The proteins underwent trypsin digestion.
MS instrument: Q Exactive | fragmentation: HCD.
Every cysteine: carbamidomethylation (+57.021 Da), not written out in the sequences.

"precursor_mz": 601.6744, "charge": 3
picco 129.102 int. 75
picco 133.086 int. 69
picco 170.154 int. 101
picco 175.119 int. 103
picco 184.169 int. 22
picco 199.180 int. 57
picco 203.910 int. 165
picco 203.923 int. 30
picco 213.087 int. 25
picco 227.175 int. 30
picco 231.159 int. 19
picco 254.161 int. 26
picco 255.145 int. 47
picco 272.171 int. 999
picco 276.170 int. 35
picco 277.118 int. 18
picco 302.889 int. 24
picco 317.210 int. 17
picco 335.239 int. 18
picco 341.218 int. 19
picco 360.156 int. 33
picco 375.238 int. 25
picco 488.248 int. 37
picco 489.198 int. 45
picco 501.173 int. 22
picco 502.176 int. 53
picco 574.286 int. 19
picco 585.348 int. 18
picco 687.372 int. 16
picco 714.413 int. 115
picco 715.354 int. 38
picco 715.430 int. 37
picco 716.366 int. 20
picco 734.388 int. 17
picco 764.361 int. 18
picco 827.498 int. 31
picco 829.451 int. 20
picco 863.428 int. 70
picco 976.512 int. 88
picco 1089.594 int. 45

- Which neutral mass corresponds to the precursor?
  Mass (neutral) 1802.001 Da, computed as (m/z − 1.00728) × 3.

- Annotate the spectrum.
  y1+ 175.119; y2+ 272.171; y4+ 488.248; y6+ 714.413; y7+ 827.498; b2+ 276.170; b3+ 375.238; b6+ 734.388; b7+ 863.428; b8+ 976.512; b9+ 1089.594; y2-H2O+ 254.161; y2-NH3+ 255.145; internal LL-CO 199.180; internal PD 213.087; internal LL 227.175; internal FE 277.118; internal PDF 360.156; internal PDFE 489.198

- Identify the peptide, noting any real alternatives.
  - FKVPDFELLLLTDPR | very strong, 99%

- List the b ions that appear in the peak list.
  b2, b3, b6, b7, b8 and b9.

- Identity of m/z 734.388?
  That's b6+ at m/z 734.388, in other words the first 6 residues (FKVPDF), charge 1+.

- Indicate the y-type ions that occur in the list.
  y1, y2, y4, y6 and y7.